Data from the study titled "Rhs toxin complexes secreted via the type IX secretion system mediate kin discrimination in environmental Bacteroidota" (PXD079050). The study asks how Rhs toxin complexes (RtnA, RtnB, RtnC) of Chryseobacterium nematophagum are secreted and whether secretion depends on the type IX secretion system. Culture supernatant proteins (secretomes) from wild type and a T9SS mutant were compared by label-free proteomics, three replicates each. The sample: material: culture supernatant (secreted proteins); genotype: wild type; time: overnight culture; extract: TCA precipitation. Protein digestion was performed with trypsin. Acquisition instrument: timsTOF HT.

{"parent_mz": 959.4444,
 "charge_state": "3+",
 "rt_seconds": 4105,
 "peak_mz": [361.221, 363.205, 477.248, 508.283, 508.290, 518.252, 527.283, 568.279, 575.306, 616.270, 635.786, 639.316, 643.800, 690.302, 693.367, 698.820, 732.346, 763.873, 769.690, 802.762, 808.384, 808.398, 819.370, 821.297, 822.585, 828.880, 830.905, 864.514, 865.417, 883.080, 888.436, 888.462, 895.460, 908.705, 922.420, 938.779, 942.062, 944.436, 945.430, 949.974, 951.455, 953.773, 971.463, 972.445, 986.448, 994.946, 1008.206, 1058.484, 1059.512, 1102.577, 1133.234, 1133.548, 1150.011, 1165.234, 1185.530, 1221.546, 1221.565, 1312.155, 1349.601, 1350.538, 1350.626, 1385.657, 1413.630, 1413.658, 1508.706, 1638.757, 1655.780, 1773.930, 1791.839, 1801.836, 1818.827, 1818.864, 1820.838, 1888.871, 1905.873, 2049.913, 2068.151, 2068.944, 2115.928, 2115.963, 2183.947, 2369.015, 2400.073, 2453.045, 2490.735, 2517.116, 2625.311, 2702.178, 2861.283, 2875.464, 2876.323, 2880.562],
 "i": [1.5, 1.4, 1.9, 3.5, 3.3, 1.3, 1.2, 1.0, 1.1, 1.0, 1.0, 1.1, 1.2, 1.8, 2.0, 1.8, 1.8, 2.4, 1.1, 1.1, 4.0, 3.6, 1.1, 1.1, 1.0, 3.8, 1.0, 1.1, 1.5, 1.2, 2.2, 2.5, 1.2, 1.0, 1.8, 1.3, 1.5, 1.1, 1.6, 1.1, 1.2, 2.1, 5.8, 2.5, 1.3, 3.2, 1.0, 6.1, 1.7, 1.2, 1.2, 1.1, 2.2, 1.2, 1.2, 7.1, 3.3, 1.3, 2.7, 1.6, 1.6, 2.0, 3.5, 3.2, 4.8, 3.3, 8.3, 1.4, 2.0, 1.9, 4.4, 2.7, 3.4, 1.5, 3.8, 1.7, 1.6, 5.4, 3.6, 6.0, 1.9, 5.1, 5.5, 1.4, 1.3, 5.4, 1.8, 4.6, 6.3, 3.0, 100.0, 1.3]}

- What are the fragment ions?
  361.221 (y3), 363.205 (b3), 477.248 (b4), 508.290 (y4), 518.252 (b9++), 693.367 (y6), 698.820 (b13-NH3++), 732.346 (y12++), 763.873 (b14++), 808.398 (y7), 888.462 (b8), 944.436 (b17-H2O++), 953.773 (precursor-NH3+++), 971.463 (y8), 994.946 (y17++), 1058.484 (y9), 1221.546 (y10), 1385.657 (a13), 1413.658 (b13), 1638.757 (b15-NH3), 1655.780 (b15), 1801.836 (b16-NH3), 1818.827 (b16), 1888.871 (b17-NH3), 1905.873 (b17), 2068.944 (b18), 2183.947 (b19), 2400.073 (y21), 2876.323 (precursor)

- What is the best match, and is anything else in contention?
  SFKNPNSIM[Oxidation]YSGALEYSYDNAFSVR [99%]

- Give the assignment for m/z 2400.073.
  m/z 2400.073 is due to y21, that is, the last 21 residues (PNSIMYSGALEYSYDNAFSVR), charge 1+.

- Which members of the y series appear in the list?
  y3, y4, y6, y7, y8, y9, y10, y12, y17 and y21.